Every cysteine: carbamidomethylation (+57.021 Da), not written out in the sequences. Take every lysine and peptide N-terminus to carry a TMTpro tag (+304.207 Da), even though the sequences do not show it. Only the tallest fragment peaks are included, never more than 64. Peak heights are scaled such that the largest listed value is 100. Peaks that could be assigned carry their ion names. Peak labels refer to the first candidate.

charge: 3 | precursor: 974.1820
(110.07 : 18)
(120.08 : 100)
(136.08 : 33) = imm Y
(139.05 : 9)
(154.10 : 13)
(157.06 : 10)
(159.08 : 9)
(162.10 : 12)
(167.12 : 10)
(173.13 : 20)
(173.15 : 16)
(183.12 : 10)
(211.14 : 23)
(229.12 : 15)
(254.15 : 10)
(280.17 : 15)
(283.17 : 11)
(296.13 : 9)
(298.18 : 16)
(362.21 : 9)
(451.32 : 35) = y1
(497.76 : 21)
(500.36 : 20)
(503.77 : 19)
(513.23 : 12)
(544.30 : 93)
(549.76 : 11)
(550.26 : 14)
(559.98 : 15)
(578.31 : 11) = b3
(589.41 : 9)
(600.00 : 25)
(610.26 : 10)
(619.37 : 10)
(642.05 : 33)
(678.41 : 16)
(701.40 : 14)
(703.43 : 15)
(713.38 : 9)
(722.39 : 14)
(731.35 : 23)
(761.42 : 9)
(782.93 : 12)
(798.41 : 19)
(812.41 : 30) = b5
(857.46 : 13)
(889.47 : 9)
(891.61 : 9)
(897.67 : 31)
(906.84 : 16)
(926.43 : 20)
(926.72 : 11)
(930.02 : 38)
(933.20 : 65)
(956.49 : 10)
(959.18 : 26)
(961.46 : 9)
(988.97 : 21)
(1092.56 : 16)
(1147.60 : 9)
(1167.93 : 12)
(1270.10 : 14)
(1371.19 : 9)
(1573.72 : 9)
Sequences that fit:
  DGTYAVTYVPLTAGMYTLTM[Oxidation]K 0.35
  DGTYAVTYVPLTAGM[Oxidation]YTLTMK 0.25
Neutral mass: 2919.524 Da

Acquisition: Sample: Homo sapiens. Sample conditions: run type: fraction series; material: spinal cord tissue; extract: high-pH reversed-phase peptide fraction; fraction: 25. Digest: trypsin. Instrument: Orbitrap Astral (fragmentation by HCD).